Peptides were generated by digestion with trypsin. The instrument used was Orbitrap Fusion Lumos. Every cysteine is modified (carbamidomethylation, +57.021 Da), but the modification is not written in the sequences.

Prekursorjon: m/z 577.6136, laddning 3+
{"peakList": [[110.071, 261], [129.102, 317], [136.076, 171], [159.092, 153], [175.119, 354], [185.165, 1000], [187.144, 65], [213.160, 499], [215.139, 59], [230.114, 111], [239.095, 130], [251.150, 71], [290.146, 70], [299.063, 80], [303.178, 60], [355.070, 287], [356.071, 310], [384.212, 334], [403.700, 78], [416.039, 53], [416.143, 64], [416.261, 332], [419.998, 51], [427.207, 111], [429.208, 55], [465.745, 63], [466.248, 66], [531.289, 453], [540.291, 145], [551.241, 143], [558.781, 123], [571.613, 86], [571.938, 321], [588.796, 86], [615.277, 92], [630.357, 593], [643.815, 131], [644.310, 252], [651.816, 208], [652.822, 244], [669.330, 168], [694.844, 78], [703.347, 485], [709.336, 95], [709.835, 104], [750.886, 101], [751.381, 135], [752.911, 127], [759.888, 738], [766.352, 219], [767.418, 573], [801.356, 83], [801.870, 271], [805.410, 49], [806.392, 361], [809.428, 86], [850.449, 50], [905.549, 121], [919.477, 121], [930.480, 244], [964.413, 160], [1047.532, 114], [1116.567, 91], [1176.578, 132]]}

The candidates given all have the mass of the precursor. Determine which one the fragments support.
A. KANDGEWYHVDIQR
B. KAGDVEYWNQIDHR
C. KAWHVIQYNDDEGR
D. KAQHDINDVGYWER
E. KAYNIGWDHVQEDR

A
How many b and y ions does each candidate match? 20 for A, 6 for B, 3 for C, 3 for D and 4 for E.

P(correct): 99%
Annotated peaks: 630.357 y5, 767.418 y6, 531.289 y4, 175.119 y1, 384.212 y6²⁺, 416.261 y3, 571.938 prec-NH3³⁺, 801.870 y13²⁺, 110.071 imm(H), 930.480 y7, 766.352 y12²⁺, 651.816 y10²⁺, 136.076 imm(Y), 964.413 b8, 159.092 imm(W), 551.241 b9²⁺, 558.781 y8²⁺, 709.835 y11²⁺ M+1, 709.336 y11²⁺, 615.277 b6, 1116.567 y8, 571.613 prec-H2O³⁺, 801.356 b7, 466.248 y7²⁺ M+1, 416.143 NDGE internal, 465.745 y7²⁺, 303.178 y2, 429.208 b4